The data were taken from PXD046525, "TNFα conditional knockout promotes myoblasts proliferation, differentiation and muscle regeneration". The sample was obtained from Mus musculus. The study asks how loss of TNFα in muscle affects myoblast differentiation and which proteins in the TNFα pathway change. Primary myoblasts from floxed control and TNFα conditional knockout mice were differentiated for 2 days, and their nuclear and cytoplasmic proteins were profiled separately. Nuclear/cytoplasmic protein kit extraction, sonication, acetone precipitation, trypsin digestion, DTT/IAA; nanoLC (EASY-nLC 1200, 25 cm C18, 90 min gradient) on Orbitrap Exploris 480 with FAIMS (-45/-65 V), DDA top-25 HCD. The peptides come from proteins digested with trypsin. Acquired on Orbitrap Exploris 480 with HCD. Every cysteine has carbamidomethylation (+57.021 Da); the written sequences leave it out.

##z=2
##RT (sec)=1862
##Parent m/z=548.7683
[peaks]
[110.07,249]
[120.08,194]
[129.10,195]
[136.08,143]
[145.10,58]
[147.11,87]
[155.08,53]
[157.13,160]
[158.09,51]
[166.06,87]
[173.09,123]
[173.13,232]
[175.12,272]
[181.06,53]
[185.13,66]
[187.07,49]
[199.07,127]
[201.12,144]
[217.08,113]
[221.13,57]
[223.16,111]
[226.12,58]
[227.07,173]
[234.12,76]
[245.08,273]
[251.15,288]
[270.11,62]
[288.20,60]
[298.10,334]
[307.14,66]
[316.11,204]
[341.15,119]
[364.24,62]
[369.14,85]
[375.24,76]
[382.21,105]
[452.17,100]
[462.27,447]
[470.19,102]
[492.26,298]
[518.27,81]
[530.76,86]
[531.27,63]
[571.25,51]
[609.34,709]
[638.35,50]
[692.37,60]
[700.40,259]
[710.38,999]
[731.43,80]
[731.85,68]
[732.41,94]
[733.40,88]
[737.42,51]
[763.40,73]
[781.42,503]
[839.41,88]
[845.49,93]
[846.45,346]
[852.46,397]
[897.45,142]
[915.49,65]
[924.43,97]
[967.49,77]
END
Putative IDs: {"EDAATFSSLR": "secure"}
Modified residues: none
Formula: C46H73N13O18
Precursor error: +2.2 ppm
Bond coverage: 9 of 9
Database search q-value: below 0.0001
Neutral mass: 1095.522 Da
Assigned peaks: 710.38 y_6 | 609.34 y_5 | 781.42 y_7 | 462.27 y_4 | 852.46 y_8 | 298.10 b_3-18 | 245.08 b_2 | 175.12 y_1 | 173.13 int(SL-28) | 316.11 b_3 | 120.08 imm F | 227.07 b_2-18 | 201.12 int(SL) | 173.09 int(AT) | 217.08 a_2 | 382.21 y_7-18^2+ | 470.19 b_5-18 | 369.14 b_4-18 | 967.49 y_9 | 375.24 y_3 | 692.37 y_6-18 | 288.20 y_2 | 145.10 int(AT-28) | 155.08 int(AT-18) | 158.09 y_1-17 | 187.07 int(DA)